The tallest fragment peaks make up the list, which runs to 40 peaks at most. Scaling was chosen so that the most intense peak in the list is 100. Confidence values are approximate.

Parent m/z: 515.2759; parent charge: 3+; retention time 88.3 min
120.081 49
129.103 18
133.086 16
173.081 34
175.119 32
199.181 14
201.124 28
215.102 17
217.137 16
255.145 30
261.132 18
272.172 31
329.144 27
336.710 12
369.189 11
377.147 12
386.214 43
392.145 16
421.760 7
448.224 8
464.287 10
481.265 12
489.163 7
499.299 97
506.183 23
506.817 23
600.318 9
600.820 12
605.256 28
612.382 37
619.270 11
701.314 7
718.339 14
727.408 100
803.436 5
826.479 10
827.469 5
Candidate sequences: {"VNDFEIVDILNPR": "high"}
Mods: none
Calculated mass: 1542.8042 Da
Precursor mass error: +1.1 ppm
Intensity explained: 66%
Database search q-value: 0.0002
Protein match: Kinetochore protein Nuf2 (Nuf2, Q99P69)
Order not fixed by the main ion series: V1-D3, F4-E5
Annotation: 175.12: y1+; 272.17: y2+; 386.21: y3+; 499.30: y4+; 612.38: y5+; 727.41: y6+; 826.48: y7+; 329.14: b3+; 605.26: b5+; 718.34: b6+; 255.15: y2-NH3+; 369.19: y3-NH3+; 701.31: b6-NH3+; 215.10: internal VD; 377.15: internal NDF; 392.15: internal DFE; 120.08: Imm-F

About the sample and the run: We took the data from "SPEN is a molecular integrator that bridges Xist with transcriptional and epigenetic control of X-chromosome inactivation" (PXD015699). The sample was taken from Mus musculus. The sample: material: nuclear extract; extract: GFP-trap immunoprecipitate. The digest was prepared with trypsin. MS/MS on Q Exactive HF-X, fragmentation by HCD.